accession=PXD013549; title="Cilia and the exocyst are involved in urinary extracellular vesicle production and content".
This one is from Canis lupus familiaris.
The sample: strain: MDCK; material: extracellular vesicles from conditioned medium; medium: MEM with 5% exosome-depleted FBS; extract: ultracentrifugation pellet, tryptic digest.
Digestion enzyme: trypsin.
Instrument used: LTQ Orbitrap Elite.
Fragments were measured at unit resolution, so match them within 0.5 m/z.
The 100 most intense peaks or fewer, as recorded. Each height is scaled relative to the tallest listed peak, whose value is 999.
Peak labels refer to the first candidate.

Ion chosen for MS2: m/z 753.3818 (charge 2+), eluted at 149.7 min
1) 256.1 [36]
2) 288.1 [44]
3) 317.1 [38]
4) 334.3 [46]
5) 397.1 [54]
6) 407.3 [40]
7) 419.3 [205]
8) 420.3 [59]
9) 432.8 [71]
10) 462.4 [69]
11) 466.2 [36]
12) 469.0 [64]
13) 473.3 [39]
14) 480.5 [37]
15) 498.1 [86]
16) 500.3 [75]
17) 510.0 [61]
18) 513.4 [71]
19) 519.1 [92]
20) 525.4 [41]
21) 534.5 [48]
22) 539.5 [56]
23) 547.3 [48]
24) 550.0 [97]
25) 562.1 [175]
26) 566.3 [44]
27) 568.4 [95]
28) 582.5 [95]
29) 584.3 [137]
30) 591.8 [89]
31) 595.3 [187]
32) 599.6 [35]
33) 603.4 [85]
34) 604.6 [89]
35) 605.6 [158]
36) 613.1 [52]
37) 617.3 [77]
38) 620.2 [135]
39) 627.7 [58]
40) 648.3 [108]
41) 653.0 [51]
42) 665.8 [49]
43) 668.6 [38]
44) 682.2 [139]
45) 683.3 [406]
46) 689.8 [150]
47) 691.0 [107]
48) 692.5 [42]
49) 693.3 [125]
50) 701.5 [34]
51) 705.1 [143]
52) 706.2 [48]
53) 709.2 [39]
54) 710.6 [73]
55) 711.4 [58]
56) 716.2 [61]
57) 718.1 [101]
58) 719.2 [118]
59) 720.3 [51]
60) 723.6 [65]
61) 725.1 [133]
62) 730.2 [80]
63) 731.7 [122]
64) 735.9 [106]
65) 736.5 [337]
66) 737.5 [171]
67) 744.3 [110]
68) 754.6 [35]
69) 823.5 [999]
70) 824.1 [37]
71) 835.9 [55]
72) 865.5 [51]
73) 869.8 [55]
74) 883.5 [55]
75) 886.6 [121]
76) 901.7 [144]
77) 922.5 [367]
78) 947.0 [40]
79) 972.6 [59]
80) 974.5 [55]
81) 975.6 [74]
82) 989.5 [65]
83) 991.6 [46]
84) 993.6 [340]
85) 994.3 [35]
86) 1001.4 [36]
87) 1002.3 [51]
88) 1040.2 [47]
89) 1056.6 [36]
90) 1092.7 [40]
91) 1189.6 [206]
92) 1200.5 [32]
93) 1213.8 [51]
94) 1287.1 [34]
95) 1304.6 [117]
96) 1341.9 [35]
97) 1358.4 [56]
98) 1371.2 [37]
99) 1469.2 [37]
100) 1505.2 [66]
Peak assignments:
y2	288.1
y3	419.3
y4	534.5
y7	823.5
y8	922.5
y9	993.6
y10	1092.7
y11	1189.6
y11++	595.3
y12	1304.6
b3	317.1
b6	584.3
b7	683.3
b10	972.6
y9-H2O	975.6
b4-NH3	397.1
b6-H2O	566.3
b8-H2O	736.5
b9-H2O	883.5
b12-H2O	1200.5
parent-H2O++	744.3
y3 iso1	420.3
b8-H2O iso1	737.5
Sequences that fit:
* SNDPVAVAFADMLR (90%)
Mods: none | Formula: C65H104N18O21S | Error: +9.7 ppm | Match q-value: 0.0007 | Precursor neutral mass: 1504.749 Da | Stretches of unproven order: S1-N2, A8-A10, L13-R14